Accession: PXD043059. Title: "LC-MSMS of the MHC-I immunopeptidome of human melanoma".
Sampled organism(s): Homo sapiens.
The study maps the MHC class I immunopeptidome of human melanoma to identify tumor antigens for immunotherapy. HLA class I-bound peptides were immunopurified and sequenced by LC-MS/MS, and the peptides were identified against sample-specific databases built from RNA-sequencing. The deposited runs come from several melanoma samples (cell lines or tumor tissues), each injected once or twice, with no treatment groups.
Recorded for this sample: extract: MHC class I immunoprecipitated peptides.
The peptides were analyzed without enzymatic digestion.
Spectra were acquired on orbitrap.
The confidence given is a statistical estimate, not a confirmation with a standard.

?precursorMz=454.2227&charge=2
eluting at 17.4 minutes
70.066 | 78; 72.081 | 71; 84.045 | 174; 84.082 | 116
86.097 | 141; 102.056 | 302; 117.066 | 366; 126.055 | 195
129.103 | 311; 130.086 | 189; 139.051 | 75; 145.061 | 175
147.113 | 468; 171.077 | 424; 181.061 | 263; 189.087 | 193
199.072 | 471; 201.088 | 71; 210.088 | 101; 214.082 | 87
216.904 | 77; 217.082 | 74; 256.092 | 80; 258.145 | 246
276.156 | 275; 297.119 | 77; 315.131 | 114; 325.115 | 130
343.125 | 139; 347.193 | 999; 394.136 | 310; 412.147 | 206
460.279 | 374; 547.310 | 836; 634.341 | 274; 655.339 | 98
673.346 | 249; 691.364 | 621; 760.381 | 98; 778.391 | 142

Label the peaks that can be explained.
- 147.113: y1
- 276.156: y2
- 347.193: y3
- 460.279: y4
- 547.310: y5
- 634.341: y6
- 691.364: y7
- 778.391: y8
- 217.082: b2
- 129.103: y1-H2O
- 130.086: y1-NH3
- 258.145: y2-H2O
- 760.381: y8-H2O
- 199.072: b2-H2O
- 256.092: b3-H2O
- 343.125: b4-H2O
- 102.056: a1
- 189.087: a2
- 117.066: internal SG-CO
- 145.061: internal SG
- 201.088: internal AE
- 84.045: imm E-H2O
- 84.082: imm K-NH3
- 86.097: imm L/I

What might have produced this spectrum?
- ESGSSIAEK, probability 99%

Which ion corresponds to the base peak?
At m/z 347.193 the ion is y3, which denotes the last 3 residues (AEK), charge 1+.

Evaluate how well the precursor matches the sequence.
The m/z should be 454.2220 in theory, so the error is +1.5 ppm.

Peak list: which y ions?
y1, y2, y3, y4, y5, y6, y7 and y8.